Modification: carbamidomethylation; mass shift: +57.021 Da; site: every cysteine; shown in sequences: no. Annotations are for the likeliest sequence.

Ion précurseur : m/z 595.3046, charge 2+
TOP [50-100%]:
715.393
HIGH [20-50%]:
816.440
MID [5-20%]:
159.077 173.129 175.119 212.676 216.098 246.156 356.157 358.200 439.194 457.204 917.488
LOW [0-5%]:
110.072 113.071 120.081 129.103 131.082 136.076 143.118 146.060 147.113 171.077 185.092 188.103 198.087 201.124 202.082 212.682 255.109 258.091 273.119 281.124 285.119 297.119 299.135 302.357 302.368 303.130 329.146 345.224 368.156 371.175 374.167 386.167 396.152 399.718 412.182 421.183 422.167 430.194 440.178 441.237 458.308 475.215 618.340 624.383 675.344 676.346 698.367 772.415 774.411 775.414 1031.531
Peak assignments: 175.119 y(1), 246.156 y(2), 345.224 y(3), 458.308 y(4), 618.340 y(5), 715.393 y(6), 358.200 y(6)²⁺, 816.440 y(7), 917.488 y(8), 1031.531 y(9), 159.077 b(2), 273.119 b(3), 374.167 b(4), 475.215 b(5), 698.367 y(6)-NH3, 399.718 y(7)-H2O²⁺, 255.109 b(3)-H2O, 356.157 b(4)-H2O, 457.204 b(5)-H2O, 131.082 a(2), 188.103 internal NT-CO, 198.087 internal NT-H2O, 202.082 internal SN, 216.098 internal NT, 258.091 internal PC, 285.119 internal SNT-H2O, 303.130 internal SNT, 371.175 internal PCL
First choice: ASNTTPCLVAR [very high]
Modified residues: only the fixed ones; Elemental formula: C48H84N16O17S; Calculated mass: 1188.5921 Da; Explained intensity: 71%; Bonds covered: 9 of 10; Precursor neutral mass: 1188.595 Da

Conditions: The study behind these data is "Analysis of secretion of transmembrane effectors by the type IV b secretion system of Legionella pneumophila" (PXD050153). Sampled organism(s): Legionella pneumophila. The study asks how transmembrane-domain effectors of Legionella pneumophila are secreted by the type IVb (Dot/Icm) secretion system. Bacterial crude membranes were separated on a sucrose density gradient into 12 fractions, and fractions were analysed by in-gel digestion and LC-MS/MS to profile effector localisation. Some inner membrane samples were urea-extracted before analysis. Protease: trypsin. Acquisition details: instrument Q Exactive, fragmentation HCD.